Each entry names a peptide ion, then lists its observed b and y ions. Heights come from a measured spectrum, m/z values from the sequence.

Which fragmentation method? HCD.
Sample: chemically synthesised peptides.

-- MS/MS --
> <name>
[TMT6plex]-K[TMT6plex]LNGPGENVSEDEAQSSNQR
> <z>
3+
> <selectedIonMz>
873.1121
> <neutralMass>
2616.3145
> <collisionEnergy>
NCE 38
#mass/charge,Abundance,label
634.87,10000,b8 2+
577.85,4399,b7 2+
1250.52,4299,y11
919.42,3899,y8
790.38,2800,y7
407.78,2400,b3 2+
436.29,2000,b4 2+
684.41,2000,b9 2+
175.12,1899,y1
591.28,1801,y5
849.96,1801,b12 2+
1034.45,1801,y9
513.33,1500,b6 2+
814.56,1400,b3
587.43,1300,b1
1163.49,1200,y10
350.76,1000,b2 2+
727.92,1000,b10 2+
871.58,1000,b4
914.48,1000,b13 2+
504.25,900,y4
1349.59,900,y12
294.22,800,b1 2+
700.51,700,b2
792.44,700,b11 2+
1463.64,600,y13
303.18,500,y2
902.39,500,y17 2+
1222.11,500,b19 2+
1268.74,500,b8
950.00,300,b14 2+
484.82,200,b5 2+

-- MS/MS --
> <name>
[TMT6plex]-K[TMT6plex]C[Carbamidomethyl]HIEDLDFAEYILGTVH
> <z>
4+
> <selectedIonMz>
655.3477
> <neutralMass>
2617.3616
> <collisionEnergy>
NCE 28
#mass/charge,Abundance,label
908.97,10000,b11 2+
735.39,7100,b8 2+
413.21,5898,y4
526.30,5698,y5
808.93,4199,b9 2+
844.45,3799,b10 2+
156.08,3601,y1
990.50,3501,b12 2+
606.32,3201,b11 3+
490.60,3101,b8 3+
802.45,3000,y7
639.38,2500,y6
539.62,2300,b9 3+
563.30,1600,b10 3+
621.34,1100,b6 2+
931.49,800,y8
255.15,700,y2
356.19,600,y3
660.67,600,b12 3+
677.88,600,b7 2+
1047.04,500,b13 2+
401.73,400,y7 2+
320.19,300,y6 2+
1002.53,300,y9
263.65,200,y5 2+
452.26,200,b7 3+
499.30,200,b4 2+
414.56,100,b6 3+
563.83,100,b5 2+

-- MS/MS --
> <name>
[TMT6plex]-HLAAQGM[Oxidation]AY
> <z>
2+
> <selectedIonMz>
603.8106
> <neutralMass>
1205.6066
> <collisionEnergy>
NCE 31
#mass/charge,Abundance,label
404.24,10000,b6 2+
477.76,4600,b7 2+
622.39,2400,b4
750.45,2400,b5
551.35,2000,b3
807.47,1899,b6
375.73,1400,b5 2+
480.31,1100,b2
513.27,900,b8 2+
253.12,800,y2
367.23,800,b1
182.08,700,y1
954.50,600,b7
311.70,300,b4 2+
400.15,300,y3
1025.54,200,b8
457.18,100,y4
585.23,100,y5

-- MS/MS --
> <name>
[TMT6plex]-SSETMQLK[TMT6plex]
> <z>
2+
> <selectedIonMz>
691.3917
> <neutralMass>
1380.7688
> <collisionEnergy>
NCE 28
#mass/charge,Abundance,label
376.28,10000,y1
533.28,7456,b3
893.42,5933,b6
849.51,5083,y5
489.36,4067,y2
1006.51,3899,b7
1065.58,3899,y7
317.20,3728,b1
765.37,3728,b5
748.46,3560,y4
634.32,2881,b4
617.42,2712,y3
978.55,1694,y6
404.23,1526,b2

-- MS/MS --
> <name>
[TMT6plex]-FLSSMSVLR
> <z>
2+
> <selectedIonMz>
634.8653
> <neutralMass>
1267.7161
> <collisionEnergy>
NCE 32
#mass/charge,Abundance,label
175.12,10000,y1
882.46,5698,b6
892.49,5400,y8
377.24,4900,b1
981.53,4800,b7
779.41,3999,y7
1094.61,3401,b8
490.32,2400,b2
664.39,2200,b4
795.43,2200,b5
577.35,1600,b3
692.38,1100,y6
288.20,800,y2
605.34,600,y5
474.30,400,y4
387.27,200,y3

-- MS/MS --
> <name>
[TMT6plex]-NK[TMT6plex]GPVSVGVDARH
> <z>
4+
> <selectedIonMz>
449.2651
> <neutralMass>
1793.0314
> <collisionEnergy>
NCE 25
#mass/charge,Abundance,label
521.33,10000,b6 2+
599.37,5454,b8 2+
498.24,4546,y4
654.33,4092,y6
477.81,3635,b5 2+
379.75,3181,b3 2+
570.86,2273,b7 2+
327.67,1818,y6 2+
383.21,1818,y3
299.16,909,y5 2+
546.99,909,b12 3+
597.31,909,y5
192.11,454,y3 2+
249.62,454,y4 2+
377.20,454,y7 2+

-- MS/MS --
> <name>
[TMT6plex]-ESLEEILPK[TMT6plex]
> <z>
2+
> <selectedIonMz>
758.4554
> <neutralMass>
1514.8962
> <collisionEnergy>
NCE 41
#mass/charge,Abundance,label
817.41,10000,b5
473.33,9502,y2
688.37,4399,b4
930.50,3301,b6
446.24,3000,b2
359.21,2900,b1
376.28,2200,y1
559.33,1801,b3
586.41,1300,y3
1043.58,1200,b7
699.50,400,y4
828.54,200,y5
957.58,100,y6
1157.70,100,y8

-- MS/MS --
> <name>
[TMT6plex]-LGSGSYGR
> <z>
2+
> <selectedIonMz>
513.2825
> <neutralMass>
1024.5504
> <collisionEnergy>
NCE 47
#mass/charge,Abundance,label
175.12,10000,y1
631.36,3799,b5
544.33,2600,b4
683.31,2300,y7
343.25,2100,b1
487.31,1600,b3
232.14,1100,y2
539.26,900,y5
395.20,700,y3
626.29,700,y6
851.45,700,b7
482.24,600,y4

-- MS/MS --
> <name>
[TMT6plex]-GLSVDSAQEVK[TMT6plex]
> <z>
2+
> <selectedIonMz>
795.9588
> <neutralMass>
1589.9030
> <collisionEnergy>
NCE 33
#mass/charge,Abundance,label
701.40,10000,b5
376.28,8472,y1
890.51,6943,y6
475.34,4722,y2
1116.57,3611,b9
400.28,3333,b2
1005.54,3333,y7
487.31,3193,b3
586.38,2639,b4
987.53,2639,b8
1215.64,2639,b10
287.19,1945,b1
732.45,1945,y4
604.39,1805,y3
788.44,1805,b6
859.47,1528,b7
1191.64,1528,y9
803.48,1389,y5
1104.61,972,y8

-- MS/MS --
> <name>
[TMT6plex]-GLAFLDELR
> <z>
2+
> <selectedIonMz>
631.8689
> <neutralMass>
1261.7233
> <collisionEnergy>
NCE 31
#mass/charge,Abundance,label
846.49,10000,b6
288.20,9502,y2
975.53,8799,b7
417.25,7300,y3
175.12,3501,y1
618.38,3000,b4
976.55,2000,y8
471.31,1899,b3
731.47,1899,b5
1088.62,1600,b8
400.28,1400,b2
863.46,1400,y7
287.19,900,b1
792.43,700,y6
532.27,300,y4
645.36,300,y5

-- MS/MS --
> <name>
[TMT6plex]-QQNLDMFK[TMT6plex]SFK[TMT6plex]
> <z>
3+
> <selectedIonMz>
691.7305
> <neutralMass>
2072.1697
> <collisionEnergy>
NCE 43
#mass/charge,Abundance,label
358.23,10000,b1
828.44,8501,b5
610.38,6802,y3
376.28,6602,y1
600.33,4600,b3
486.29,4500,b2
623.38,3501,y6 2+
523.34,3101,y2
713.41,1801,b4
120.08,1300,imm(F)
1106.55,1300,b7
557.85,900,y5 2+
484.32,800,y4 2+
680.89,800,y7 2+
732.41,700,b8 2+
967.63,700,y4
737.43,500,y8 2+
858.48,500,y10 2+
1114.70,500,y5
775.92,300,b9 2+